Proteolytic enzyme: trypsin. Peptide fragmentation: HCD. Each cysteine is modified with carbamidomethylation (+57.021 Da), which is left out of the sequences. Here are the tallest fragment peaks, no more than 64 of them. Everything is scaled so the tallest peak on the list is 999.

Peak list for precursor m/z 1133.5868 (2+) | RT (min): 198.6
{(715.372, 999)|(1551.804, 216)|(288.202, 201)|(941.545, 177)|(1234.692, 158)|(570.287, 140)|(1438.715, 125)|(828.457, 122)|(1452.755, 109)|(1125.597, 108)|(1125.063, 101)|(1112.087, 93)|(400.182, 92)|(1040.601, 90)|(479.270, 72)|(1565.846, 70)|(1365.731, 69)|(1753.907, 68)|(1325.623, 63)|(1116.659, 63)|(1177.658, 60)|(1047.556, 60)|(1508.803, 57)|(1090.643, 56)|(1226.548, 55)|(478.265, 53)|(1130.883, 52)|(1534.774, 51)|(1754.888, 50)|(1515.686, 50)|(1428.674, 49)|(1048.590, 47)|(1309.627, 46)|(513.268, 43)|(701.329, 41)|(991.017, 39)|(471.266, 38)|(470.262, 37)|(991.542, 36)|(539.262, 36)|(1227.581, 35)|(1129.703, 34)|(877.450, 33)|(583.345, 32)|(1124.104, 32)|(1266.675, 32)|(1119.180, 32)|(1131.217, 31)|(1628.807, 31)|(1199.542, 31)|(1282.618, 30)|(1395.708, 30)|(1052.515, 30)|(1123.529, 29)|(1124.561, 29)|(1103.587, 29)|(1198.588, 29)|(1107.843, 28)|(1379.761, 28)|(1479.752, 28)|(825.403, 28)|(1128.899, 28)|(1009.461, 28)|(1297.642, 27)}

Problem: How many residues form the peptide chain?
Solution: Length: 21 residues.

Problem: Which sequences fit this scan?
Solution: {"[+43.0058]-ELGGLGMLSMGHVLIPQSDLR": "99%"}

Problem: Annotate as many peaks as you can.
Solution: y2+ (288.202), y6+ (715.372), y7+ (828.457), y8+ (941.545), y9+ (1040.601), y10+ (1177.658), y11+ (1234.692), y12+ (1365.731), y13+ (1452.755), y14+ (1565.846), y16+ (1753.907), y16++ (877.450), y19++ (991.017), y20++ (1047.556), b4+ (400.182), b5+ (513.268), b6+ (570.287), b7+ (701.329), b12+ (1226.548), b13+ (1325.623), b14+ (1438.715), b15+ (1551.804), a13+ (1297.642), precursor-H2O++ (1124.561), precursor-NH3++ (1125.063)

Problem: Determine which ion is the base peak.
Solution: For m/z 715.372, the assignment is y6+: the last 6 residues (PQSDLR), charge 1+.

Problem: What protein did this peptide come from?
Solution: Pre-mRNA-processing-splicing factor 8 (PRPF8, Q6P2Q9), residues 1321 to 1341.

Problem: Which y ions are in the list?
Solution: y2, y6, y7, y8, y9, y10, y11, y12, y13, y14, y16, y19 and y20.

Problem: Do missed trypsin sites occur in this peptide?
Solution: No site was missed.